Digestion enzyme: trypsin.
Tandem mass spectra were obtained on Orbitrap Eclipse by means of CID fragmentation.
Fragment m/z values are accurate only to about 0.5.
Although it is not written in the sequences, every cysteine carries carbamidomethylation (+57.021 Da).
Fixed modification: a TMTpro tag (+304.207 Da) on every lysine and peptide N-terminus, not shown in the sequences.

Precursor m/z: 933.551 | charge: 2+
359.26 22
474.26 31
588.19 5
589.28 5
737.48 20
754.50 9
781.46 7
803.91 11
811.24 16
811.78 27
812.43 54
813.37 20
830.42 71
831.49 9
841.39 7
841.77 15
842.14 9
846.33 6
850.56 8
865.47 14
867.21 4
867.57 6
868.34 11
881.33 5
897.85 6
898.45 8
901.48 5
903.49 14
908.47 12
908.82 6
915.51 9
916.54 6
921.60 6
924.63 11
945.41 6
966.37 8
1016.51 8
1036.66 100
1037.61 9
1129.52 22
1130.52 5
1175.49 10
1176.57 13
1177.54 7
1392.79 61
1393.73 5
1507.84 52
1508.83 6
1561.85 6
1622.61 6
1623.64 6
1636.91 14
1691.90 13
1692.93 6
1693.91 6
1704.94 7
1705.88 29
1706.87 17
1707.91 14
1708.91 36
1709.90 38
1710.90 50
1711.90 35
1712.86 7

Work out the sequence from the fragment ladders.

Precursor (2+) at m/z 933.551: neutral mass 1865.087 Da.

y series (read from the C-terminus; start 19.018, water plus a proton):
y? 359.26: +340.24 = an unread stretch
y? 474.26: +115.00 = D
y? 589.28: +115.02 = D
y? 830.42: +241.14 = a gap consistent with L/I + Q
y? 945.41: +114.99 = D
y? 1016.51: +71.10 = A
y? 1129.52: +113.01 = L/I
Final y -> MH+: 736.57 = K(+304.21) with the terminal +304.21

We read the b series from the N-terminus, starting from a proton (1.007):
b1 737.48: +736.47 = K(+304.21) with the terminal +304.21
b2 850.56: +113.08 = L/I
b3 921.60: +71.04 = A
b4 1036.66: +115.06 = D
b? 1392.79: +356.13 = an unread stretch
b? 1507.84: +115.05 = D
b? 1691.90: +184.06 = a gap consistent with A + L/I, or P + S
Taking water and the last b ion from MH+ leaves 156.18 = R

Together the steps give KLAD(241.14 Da)DD(184.06 Da)R, with each open stretch written as its mass. Any L could be I.

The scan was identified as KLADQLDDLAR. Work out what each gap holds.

The gap of 241.14 is QL, calculated 241.143.
The gap of 184.06 is LA, calculated 184.121.
The peptide's calculated mass is 1865.087 Da.

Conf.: 0.99
Annotated peaks:
| m/z | ion |
|---|---|
| 359.26 | y3 |
| 474.26 | y4 |
| 589.28 | y5 |
| 830.42 | y7 |
| 945.41 | y8 |
| 1016.51 | y9 |
| 1129.52 | y10 |
| 737.48 | b1 |
| 850.56 | b2 |
| 921.60 | b3 |
| 1036.66 | b4 |
| 1392.79 | b7 |
| 1507.84 | b8 |
| 754.50 | b8(2+) |
| 811.24 | b9(2+) |
| 1691.90 | b10 |
| 812.43 | y7-H2O |
| 903.49 | b3-H2O |
| 924.63 | p-H2O(2+) |
| 831.49 | y7+i |
| 1037.61 | b4+i |
| 1130.52 | y10+i |
| 1393.73 | b7+i |
| 1508.83 | b8+i |
| 1692.93 | b10+i |